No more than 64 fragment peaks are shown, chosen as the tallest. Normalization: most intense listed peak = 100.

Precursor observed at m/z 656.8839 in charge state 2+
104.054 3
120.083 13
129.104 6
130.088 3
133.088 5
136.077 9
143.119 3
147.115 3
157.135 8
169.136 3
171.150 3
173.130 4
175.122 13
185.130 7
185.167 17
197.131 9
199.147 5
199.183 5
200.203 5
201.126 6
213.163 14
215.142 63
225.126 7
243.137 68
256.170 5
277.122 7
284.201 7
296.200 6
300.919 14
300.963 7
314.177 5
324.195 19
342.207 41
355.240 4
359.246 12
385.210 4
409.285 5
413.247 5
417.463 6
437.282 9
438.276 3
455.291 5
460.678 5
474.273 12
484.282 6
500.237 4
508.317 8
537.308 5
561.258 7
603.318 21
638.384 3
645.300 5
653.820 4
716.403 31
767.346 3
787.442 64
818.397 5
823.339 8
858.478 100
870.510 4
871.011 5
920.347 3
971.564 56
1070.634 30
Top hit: EIVIAALEDALR
Probability correct: 0.99
Theoretical neutral mass: 1311.7398 Da
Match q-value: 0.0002
From protein: Transcription termination/antitermination protein NusA (nusA, A0AB35FXI8)
Taxon: Leuconostoc gelidum
Precursor neutral mass: 1311.753 Da
Stretches of unproven order: E1-I2, A10-L11
Peak labels: y8 (858.48); b2 (243.14); y7 (787.44); a2 (215.14); y9 (971.56); b3 (342.21); y6 (716.40); y10 (1070.63); y5 (603.32); b3-H2O (324.20); internal-IV-CO (185.17); internal-IV (213.16); y1 (175.12); y4 (474.27); y3 (359.25); b4-H2O (437.28); b5-H2O (508.32); internal-IA-CO (157.14); b2-H2O (225.13); internal-IA (185.13); internal-VIA (284.20); b4 (455.29); internal-ALE (314.18); internal-IAA (256.17); internal-AALE (385.21); internal-VIAA (355.24)

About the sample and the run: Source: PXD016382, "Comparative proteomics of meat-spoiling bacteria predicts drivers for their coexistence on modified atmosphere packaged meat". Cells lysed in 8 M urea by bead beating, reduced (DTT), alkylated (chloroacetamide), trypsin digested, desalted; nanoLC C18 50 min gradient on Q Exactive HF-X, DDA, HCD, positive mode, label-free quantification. Sample conditions: material: bacterial cells; medium: meat simulation medium; time: exponential growth phase. The proteins had been digested by trypsin. MS2 spectra: HCD, acquired on Q Exactive HF-X.